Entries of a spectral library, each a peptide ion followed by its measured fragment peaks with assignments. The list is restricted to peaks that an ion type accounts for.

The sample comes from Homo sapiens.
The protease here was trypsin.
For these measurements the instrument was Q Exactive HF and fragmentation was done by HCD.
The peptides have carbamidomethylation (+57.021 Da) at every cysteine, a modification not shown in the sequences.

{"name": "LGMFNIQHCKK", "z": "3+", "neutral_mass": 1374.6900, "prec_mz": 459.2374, "mz_values": [120.081, 129.102, 130.086, 143.118, 147.113, 161.075, 171.113, 189.070, 262.119, 275.209, 289.135, 336.136, 426.194, 435.238, 450.178, 455.736, 464.243, 537.779, 572.292, 603.308, 623.301, 631.810, 683.331, 700.359, 813.436, 910.447, 927.476, 1074.547], "intensity_values": [43, 54, 9, 11, 19, 11, 18, 7, 31, 6, 5, 6, 7, 24, 8, 8, 24, 61, 35, 32, 18, 100, 17, 32, 22, 6, 28, 21], "assignment": ["immonium F", "y1-18", "y1-17", "a2", "y1", "int(GM-28)", "b2", "int(GM)", "int(FN)", "y2", "int(CK)", "int(GMF)", "int(HCK)", "y3", "int(GMFN)", "y7-17^2+", "y7^2+", "y8^2+", "y4", "y9^2+", "y10-17^2+", "y10^2+", "y5-17", "y5", "y6", "y7-17", "y7", "y8"]}
Probability: 0.99

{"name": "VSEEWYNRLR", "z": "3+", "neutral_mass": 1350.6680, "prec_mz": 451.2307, "mz_values": [136.076, 158.092, 159.092, 159.113, 175.119, 187.107, 189.088, 217.082, 288.204, 346.125, 361.208, 454.248, 518.773, 541.319, 574.282, 574.786, 583.291, 617.802, 626.807, 704.385, 890.461], "intensity_values": [6, 2, 5, 6, 13, 3, 3, 3, 21, 2, 2, 11, 24, 6, 2, 2, 31, 6, 100, 11, 6], "assignment": ["immonium Y", "y1-17", "immonium W", "a2", "y1", "b2", "int(SE-28)", "int(SE)", "y2", "int(SEE)", "y5^2+", "y6^2+", "y7^2+", "y4-17", "y8-18^2+", "y8-18^2+ M+1", "y8^2+", "y9-18^2+", "y9^2+", "y5-17", "y6-17"]}
Probability: 0.99

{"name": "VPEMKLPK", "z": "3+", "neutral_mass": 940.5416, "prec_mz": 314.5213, "mz_values": [129.102, 130.087, 147.113, 197.129, 226.156, 244.166, 281.499, 358.143, 364.212, 373.227, 389.185, 412.739, 421.744, 485.346, 486.241, 502.269, 599.321, 616.388, 745.428], "intensity_values": [100, 20, 36, 8, 28, 92, 10, 10, 7, 7, 8, 12, 65, 8, 13, 29, 14, 40, 41], "assignment": ["y1-18", "y1-17", "y1", "b2", "y2-18", "y2", "y7^3+", "int(PEM)", "y6-18^2+", "int(MKL)", "int(EMK)", "y7-18^2+", "y7^2+", "y4", "int(PEMK)", "int(EMKL)", "int(PEMKL)", "y5", "y6"]}
Probability: 0.99

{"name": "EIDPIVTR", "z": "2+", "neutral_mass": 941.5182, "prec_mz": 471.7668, "mz_values": [158.092, 173.129, 175.119, 183.149, 201.123, 211.144, 213.087, 215.139, 225.124, 243.135, 259.141, 276.167, 293.190, 310.214, 326.172, 340.151, 350.703, 375.235, 437.202, 488.320, 550.288, 568.347, 585.372, 700.400], "intensity_values": [5, 2, 23, 17, 3, 5, 1, 41, 15, 3, 3, 19, 32, 3, 3, 4, 3, 36, 6, 20, 1, 3, 100, 31], "assignment": ["y1-17", "int(VT-28)", "y1", "int(PI-28)", "int(VT)", "int(PI)", "int(DP)", "a2", "b2-18", "b2", "y2-17", "y2", "y5^2+", "int(PIV)", "int(IDP)", "b3-18", "y6^2+", "y3", "b4-18", "y4", "b5-18", "y5-17", "y5", "y6"]}
Probability: 0.99

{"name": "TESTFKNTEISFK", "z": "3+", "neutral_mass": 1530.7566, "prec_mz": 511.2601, "mz_values": [120.081, 129.103, 130.086, 147.113, 203.103, 231.098, 276.171, 294.182, 381.213, 494.297, 557.298, 607.823, 651.342, 724.388, 838.424, 966.518], "intensity_values": [40, 56, 7, 11, 100, 46, 6, 10, 31, 13, 8, 7, 55, 22, 54, 13], "assignment": ["immonium F", "y1-18", "y1-17", "y1", "a2", "b2", "y2-18", "y2", "y3", "y4", "y9^2+", "y10^2+", "y11^2+", "y6", "y7", "y8"]}
Probability: 0.99